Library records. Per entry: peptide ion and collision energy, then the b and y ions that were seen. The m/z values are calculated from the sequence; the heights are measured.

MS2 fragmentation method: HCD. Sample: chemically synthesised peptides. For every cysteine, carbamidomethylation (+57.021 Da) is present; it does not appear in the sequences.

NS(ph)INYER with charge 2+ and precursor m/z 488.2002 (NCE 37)
175.119=35.0 y1
282.049=5.0 b2
304.162=14.0 y2
467.225=31.0 y3
581.268=100.0 y4
694.352=14.0 y5

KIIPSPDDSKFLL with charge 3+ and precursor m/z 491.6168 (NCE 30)
132.102=41.0 y1
242.186=6.0 b2
245.186=10.0 y2
270.181=2.0 b5++
355.270=68.0 b3
392.254=2.0 y3
452.323=16.0 b4
467.748=100.0 y8++
511.264=4.0 y9++
520.349=6.0 y4
539.355=68.0 b5
559.790=9.0 y10++
607.381=15.0 y5
614.832=9.0 b11++
616.332=2.0 y11++
671.374=6.0 b12++
722.408=22.0 y6
751.435=3.0 b7
837.435=22.0 y7
866.462=3.0 b8
934.488=19.0 y8
953.494=2.0 b9
1021.520=2.0 y9
1081.589=2.0 b10

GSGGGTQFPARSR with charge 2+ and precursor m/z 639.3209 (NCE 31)
145.061=15.1 b2
175.119=100.0 y1
202.082=9.1 b3
259.104=18.2 b4
262.151=45.5 y2
316.125=15.1 b5
367.209=15.1 y6++
417.173=9.1 b6
431.238=21.2 y7++
481.762=24.2 y8++
510.273=27.3 y9++
538.783=39.4 y10++
545.231=27.3 b7
567.294=81.8 y11++
586.342=90.9 y5
610.810=42.4 y12++
692.300=30.3 b8
733.410=21.2 y6
861.469=18.2 y7
1016.491=30.3 b11
1103.523=42.4 b12

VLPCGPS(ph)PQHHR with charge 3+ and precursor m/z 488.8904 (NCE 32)
175.119=69.0 y1
213.160=48.0 b2
225.122=11.0 y3++
312.178=55.0 y2
337.678=58.0 y5++
449.237=100.0 y3
469.703=5.0 y7++
498.214=32.0 y8++
577.295=12.0 y4
626.756=77.0 y10++
674.348=89.0 y5
938.399=6.0 y7
995.421=16.0 y8

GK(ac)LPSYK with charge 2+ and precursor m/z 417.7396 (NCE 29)
147.113=15.0 y1
228.134=100.0 b2
247.634=1.0 y4++
310.176=25.0 y2
341.218=12.0 b3
389.229=5.0 y6++
397.208=19.0 y3
494.261=98.0 y4
607.345=76.0 y5

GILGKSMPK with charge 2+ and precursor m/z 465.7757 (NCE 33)
147.113=16.0 y1
171.113=37.0 b2
244.166=58.0 y2
284.197=5.0 b3
295.670=4.0 y5++
324.181=8.0 y6++
375.206=9.0 y3
380.723=49.0 y7++
437.265=4.0 y8++
462.238=20.0 y4
469.313=1.0 b5
556.345=4.0 b6
590.333=11.0 y5
647.354=100.0 y6
687.386=9.0 b7
760.439=91.0 y7
784.439=1.0 b8

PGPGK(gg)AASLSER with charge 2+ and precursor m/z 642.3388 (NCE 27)
155.081=5.0 b2
175.119=8.0 y1
309.156=3.0 b4
391.194=5.0 y3
488.265=2.0 y8++
504.278=3.0 y4
516.775=1.0 y9++
551.294=14.0 b5
565.302=100.0 y10++
591.310=9.0 y5
593.812=40.0 y11++
622.331=6.0 b6
662.347=13.0 y6
693.368=4.0 b7
733.384=24.0 y7
780.400=2.0 b8
893.484=3.0 b9
975.522=4.0 y8
980.516=2.0 b10
1032.543=6.0 y9
1109.559=4.0 b11
1129.596=6.0 y10
1186.617=5.0 y11

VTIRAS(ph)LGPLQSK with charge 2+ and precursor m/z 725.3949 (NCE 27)
147.113=39.0 y1
201.123=11.0 b2
234.145=100.0 y2
362.203=40.0 y3
470.309=27.0 b4
541.346=25.0 b5
572.340=36.0 y5
629.362=44.0 y6
708.344=17.0 b6
742.446=44.0 y7
821.428=12.0 b7
878.450=43.0 b8
980.481=12.0 y9
1088.586=51.0 b10
1216.645=64.0 b11

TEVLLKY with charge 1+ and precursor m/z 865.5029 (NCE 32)
182.081=2.0 y1
231.098=51.0 b2
310.176=53.0 y2
330.166=100.0 b3
423.260=20.0 y3
443.250=64.0 b4
536.344=6.0 y4
556.334=13.0 b5
635.413=4.0 y5

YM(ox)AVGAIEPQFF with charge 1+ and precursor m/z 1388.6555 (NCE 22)
382.143=3.0 b3
441.213=2.0 y3
481.212=8.0 b4
538.266=52.0 y4
609.270=10.0 b6
667.309=27.0 y5
722.354=23.0 b7
780.393=7.0 y6
851.397=100.0 b8
908.451=16.0 y8
948.450=2.0 b9
1007.520=5.0 y9
1076.508=10.0 b10
1078.557=6.0 y10
1223.577=20.0 b11

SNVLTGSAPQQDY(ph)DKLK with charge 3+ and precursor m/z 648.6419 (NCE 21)
202.082=31.0 b2
301.151=33.0 b3
414.235=11.0 b4
515.282=7.0 b5
607.776=10.0 y9++
643.295=9.0 y10++
686.811=5.0 y11++
715.322=50.0 y12++
765.845=100.0 y13++
822.387=99.0 y14++
871.922=36.0 y15++
1214.545=2.0 y9

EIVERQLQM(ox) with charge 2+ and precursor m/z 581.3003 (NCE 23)
166.053=100.0 y1
243.134=36.4 b2
294.112=45.5 y2
342.202=9.1 b3
407.196=9.1 y3
410.703=2.3 y6++
434.748=2.3 b7++
460.237=29.5 y7++
471.245=3.4 b4
498.777=10.2 b8++
516.779=3.4 y8++
535.254=5.7 y4
627.346=8.0 b5
691.356=21.6 y5
755.405=11.4 b6
820.398=39.8 y6
868.489=48.9 b7
919.467=64.8 y7
996.547=60.2 b8